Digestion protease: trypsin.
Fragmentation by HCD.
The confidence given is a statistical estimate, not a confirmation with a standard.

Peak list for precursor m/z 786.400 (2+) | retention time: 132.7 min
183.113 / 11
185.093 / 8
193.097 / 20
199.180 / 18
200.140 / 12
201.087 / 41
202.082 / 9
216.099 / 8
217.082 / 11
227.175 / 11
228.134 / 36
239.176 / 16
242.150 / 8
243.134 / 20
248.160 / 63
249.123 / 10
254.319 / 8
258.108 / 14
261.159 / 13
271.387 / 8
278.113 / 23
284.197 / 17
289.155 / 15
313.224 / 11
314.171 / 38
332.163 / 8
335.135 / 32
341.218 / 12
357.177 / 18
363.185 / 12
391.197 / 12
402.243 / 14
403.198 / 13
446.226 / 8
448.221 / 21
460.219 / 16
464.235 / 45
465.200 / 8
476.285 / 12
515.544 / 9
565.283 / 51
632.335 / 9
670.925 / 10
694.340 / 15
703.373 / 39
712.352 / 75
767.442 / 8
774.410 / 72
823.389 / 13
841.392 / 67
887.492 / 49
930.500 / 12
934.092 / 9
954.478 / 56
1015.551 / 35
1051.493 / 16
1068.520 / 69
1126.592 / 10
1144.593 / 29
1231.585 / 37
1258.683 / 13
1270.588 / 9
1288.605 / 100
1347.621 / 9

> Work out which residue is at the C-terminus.
Lysine [K].

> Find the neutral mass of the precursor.
Applying (m/z − 1.00728) × 2 yields 1570.785 Da.

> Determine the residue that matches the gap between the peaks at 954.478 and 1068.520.
The spacing comes out at 114.042. That corresponds to asparagine (N), residue mass 114.043.

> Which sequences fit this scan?
GLIGYNLEFTTDTK [99%]

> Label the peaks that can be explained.
| m/z | ion |
|---|---|
| 1288.605 | y11 |
| 712.352 | y6 |
| 1068.520 | y9 |
| 841.392 | y7 |
| 248.160 | y2 |
| 954.478 | y8 |
| 565.283 | y5 |
| 464.235 | y4 |
| 1231.585 | y10 |
| 228.134 | internal NL |
| 335.135 | internal GYN |
| 278.113 | internal YN |
| 448.221 | internal IGYN |
| 243.134 | internal LE |
| 357.177 | internal NLE |
| 199.180 | internal LI-CO |
| 284.197 | b3 |
| 1051.493 | y9-NH3 |
| 694.340 | y6-H2O |
| 823.389 | y7-H2O |
| 200.140 | internal NL-CO |
| 391.197 | internal YNL |
| 363.185 | y3 |
| 341.218 | b4 |
| 313.224 | a4 |
| 227.175 | internal LI |
| 217.082 | internal TD |
| 249.123 | internal FT |
| 1270.588 | y11-H2O |
| 446.226 | y4-H2O |
| 465.200 | internal FTTD |

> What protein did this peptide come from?
Large ribosomal subunit assembly factor BipA (typA, Q8KCJ5), residues 449 to 462.

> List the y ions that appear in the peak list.
y2, y3, y4, y5, y6, y7, y8, y9, y10 and y11.